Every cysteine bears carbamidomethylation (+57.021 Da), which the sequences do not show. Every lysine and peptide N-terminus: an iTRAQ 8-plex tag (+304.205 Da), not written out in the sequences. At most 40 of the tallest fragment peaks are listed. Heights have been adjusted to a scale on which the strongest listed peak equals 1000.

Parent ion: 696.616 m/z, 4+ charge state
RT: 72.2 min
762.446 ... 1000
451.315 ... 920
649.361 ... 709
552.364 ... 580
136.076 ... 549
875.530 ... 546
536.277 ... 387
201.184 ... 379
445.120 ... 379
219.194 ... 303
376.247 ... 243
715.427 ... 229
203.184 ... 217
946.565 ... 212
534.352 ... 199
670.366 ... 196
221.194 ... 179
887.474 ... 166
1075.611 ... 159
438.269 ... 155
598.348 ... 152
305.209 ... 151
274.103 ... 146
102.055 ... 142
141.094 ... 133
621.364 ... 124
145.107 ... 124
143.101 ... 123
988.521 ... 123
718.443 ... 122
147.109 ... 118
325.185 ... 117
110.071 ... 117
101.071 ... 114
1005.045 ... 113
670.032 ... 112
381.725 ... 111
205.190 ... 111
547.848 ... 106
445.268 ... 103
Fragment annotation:
| m/z | ion |
|---|---|
| 102.06 | imm E |
| 136.08 | imm Y |
| 274.10 | internal TGD |
| 305.21 | cleaved tag |
| 376.25 | b1 |
| 451.32 | y1 |
| 534.35 | y2-H2O |
| 536.28 | b2 |
| 552.36 | y2 |
| 621.36 | a3 |
| 649.36 | b3 |
| 715.43 | y3 |
| 762.45 | b4 |
| 875.53 | b5 |
| 887.47 | y5 |
| 946.57 | b6 |
| 988.52 | y6 |
| 1075.61 | b7 |
Top candidate: ACLLIAEM[+15.9949]SSAGSLATGDYTK (very high)
Formula: C105[13C]14H199N29[15N]2O40S2
Calculated monoisotopic mass: 2782.4342 Da
Explained intensity: 65%
Cleavages seen: 12 of 20
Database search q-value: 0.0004
Protein: Uridine 5'-monophosphate synthase (Umps, A0ABK0M2N2)
Residues whose order the peaks leave open: M8-A15, G17-D18

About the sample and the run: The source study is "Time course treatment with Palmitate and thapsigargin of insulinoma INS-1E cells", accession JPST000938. Origin (species): Rattus rattus. Recorded for this sample: material: INS-1E insulinoma cells; strain: INS-1E. Enzymatic digestion was performed using trypsin. Instrument used: LTQ Orbitrap Velos. Fragmentation used: HCD.